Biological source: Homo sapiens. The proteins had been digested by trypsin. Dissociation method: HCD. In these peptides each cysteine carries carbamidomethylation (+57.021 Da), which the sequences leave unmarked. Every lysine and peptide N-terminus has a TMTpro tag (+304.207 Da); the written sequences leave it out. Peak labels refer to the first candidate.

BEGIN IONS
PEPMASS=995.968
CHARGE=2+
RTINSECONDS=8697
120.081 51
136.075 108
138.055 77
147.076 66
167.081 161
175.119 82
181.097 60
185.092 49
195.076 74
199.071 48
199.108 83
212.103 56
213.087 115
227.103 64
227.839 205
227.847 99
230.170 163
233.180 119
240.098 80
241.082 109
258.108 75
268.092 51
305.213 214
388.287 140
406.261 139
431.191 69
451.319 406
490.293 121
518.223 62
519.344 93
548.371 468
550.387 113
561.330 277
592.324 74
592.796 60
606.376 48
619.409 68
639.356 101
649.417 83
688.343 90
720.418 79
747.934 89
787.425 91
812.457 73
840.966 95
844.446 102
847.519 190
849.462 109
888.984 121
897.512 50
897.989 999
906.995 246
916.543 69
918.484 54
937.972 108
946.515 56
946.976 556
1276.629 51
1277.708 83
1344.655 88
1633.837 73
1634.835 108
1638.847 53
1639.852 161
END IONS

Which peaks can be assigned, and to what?
451.32	y1
550.39	y2
406.26	b1
519.34	b2
606.38	b3
720.42	b4
849.46	b5
619.41	y3-H3PO4
918.48	b6-H3PO4
946.98	parent-H3PO4 2+
305.21	intact tag

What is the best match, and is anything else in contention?
TLSNES[Phospho]EES[Phospho]VK (very high)

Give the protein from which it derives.
Lysine-specific demethylase 2B (KDM2B, Q8NHM5), residues 472 to 482.